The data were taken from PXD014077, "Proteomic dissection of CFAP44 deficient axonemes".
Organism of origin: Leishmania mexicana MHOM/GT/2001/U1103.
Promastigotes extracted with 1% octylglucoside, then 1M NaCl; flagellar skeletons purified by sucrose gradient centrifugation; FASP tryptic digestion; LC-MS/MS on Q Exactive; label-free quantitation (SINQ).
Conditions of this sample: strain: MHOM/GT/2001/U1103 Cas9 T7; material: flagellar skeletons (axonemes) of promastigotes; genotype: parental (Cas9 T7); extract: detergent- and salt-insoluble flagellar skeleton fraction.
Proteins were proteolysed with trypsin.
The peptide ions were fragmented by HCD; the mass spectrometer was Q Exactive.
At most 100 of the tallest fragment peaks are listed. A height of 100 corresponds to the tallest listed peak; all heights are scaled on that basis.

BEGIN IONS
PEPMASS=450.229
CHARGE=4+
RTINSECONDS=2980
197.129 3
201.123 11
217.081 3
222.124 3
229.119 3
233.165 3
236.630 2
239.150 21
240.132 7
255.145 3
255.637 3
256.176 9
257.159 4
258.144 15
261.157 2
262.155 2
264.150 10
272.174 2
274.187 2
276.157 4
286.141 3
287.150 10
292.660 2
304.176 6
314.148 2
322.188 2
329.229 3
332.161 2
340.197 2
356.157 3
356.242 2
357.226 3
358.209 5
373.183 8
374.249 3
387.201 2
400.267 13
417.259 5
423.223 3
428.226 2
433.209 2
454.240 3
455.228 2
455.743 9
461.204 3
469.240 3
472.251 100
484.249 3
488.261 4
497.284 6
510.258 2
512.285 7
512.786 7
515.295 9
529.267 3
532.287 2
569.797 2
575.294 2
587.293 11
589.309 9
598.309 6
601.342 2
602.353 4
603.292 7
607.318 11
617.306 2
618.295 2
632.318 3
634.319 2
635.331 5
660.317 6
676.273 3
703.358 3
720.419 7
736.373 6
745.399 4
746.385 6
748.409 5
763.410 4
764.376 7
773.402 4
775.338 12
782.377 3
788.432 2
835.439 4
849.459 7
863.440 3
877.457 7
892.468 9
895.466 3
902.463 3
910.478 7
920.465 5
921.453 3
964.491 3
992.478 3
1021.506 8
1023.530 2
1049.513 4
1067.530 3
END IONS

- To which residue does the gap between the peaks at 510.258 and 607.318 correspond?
  The distance between the peaks is 97.060, which fits the residue mass of proline (P), 97.053.

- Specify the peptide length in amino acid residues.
  15 residues.

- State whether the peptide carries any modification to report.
  Modifications to report: none.

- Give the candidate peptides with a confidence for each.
  VRTDMGDLFRPSFEK
Posterior probability: 99%

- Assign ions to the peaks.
  y2 (276.157) | y3 (423.223) | y4 (510.258) | y5 (607.318) | y6 (763.410) | y6^3+ (255.145) | y7 (910.478) | y7^2+ (455.743) | y8^2+ (512.285) | y9^2+ (569.797) | y10^2+ (598.309) | b2 (256.176) | b3 (357.226) | b4 (472.251) | b4^2+ (236.630) | b5 (603.292) | b6 (660.317) | b7 (775.338) | y2-18 (258.144) | y6-18 (745.399) | y6-17 (746.385) | y7-18 (892.468) | b2-17 (239.150) | b3-17 (340.197) | b4-18 (454.240) | b4-17 (455.228) | b10-18^2+ (587.293) | a3 (329.229) | a5 (575.294) | a6 (632.318) | int DL-28 (201.123) | int TD (217.081) | int DL (229.119) | int GDL (286.141) | int FR (304.176) | int PSF-18 (314.148) | int PSF (332.161) | int RTD (373.183) | int LFR (417.259) | int GDLF (433.209) | int PSFE (461.204) | int FRPS (488.261) | int DLFR (532.287) | y8^2+ iso1 (512.786)

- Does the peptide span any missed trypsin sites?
  1, located after R2.

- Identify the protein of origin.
  Actin-like protein (LMXM_13_0950, E9APB9), residues 360 to 374.

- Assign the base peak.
  The annotation at m/z 472.251 is b4, which stands for the first 4 residues (VRTD), charge 1+.

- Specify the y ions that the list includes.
  y2, y3, y4, y5, y6, y7, y8, y9 and y10.